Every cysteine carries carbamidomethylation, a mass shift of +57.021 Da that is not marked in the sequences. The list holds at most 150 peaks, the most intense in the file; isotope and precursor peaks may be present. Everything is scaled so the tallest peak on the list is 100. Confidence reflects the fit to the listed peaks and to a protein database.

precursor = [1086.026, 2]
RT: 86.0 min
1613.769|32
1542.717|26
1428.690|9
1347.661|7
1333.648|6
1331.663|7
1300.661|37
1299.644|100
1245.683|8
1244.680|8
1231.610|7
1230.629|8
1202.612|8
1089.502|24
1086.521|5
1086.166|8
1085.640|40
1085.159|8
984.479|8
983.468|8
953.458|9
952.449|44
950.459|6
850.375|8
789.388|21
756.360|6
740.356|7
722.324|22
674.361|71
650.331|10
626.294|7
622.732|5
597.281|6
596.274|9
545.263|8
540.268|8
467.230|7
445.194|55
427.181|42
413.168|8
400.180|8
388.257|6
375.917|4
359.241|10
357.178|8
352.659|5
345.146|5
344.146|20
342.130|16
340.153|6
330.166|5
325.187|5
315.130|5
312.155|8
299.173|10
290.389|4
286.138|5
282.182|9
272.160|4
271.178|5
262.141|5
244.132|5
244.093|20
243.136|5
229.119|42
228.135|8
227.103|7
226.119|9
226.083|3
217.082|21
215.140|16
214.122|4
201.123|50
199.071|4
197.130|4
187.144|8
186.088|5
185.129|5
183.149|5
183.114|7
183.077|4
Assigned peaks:
359.241	y3 +ALR
674.361	y5 +WE
789.388	y6 +D
952.449	y7 +Y
1089.502	y8 +H
1202.612	y9 +L
1299.644	y10 +P
650.331	y10 2+
1428.690	y11 +E
1542.717	y12 +N
1613.769	y13 +A
229.119	b2 +DL
344.146	b3 +D
445.194	b4 +T
271.178	y2-NH3
427.181	b4-H2O
540.268	b5-H2O
201.123	a2
185.129	internal-IA
186.088	internal-AN
187.144	internal-TI-CO
197.130	internal-TI-H2O
199.071	internal-DT-H2O
215.140	internal-TI
217.082	internal-DT
226.083	internal-NE-H2O
227.103	internal-EP
244.093	internal-NE
299.173	internal-IAN
312.155	internal-LDT-H2O
315.130	internal-ANE
330.166	internal-LDT
626.294	internal-PLHYD
345.146	b3 isotope
953.458	y7 isotope
Best match: DLDTIANEPLHYDWEALR, probability 99%
PTMs: none; Formula: C97H143N25O32; Backbone bonds with an ion: 13 of 17; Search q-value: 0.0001; Observed mass: 2170.037 Da; Residues the ladder does not order: D1-L2, W14-E15, A16-R18

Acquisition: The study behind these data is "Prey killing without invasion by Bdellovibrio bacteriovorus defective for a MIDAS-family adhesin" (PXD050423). Sample conditions: organism: Escherichia coli prey with Bdellovibrio bacteriovorus predator; strain: B. bacteriovorus HD100 Δbd0875 on E. coli S17-1; material: empty bdelloplasts enriched by Percoll gradient; genotype: predator deletion of bd0875 (MIDAS adhesin). Digestion protease: trypsin. Mass spectrometer: Q Exactive. Fragmentation method: HCD.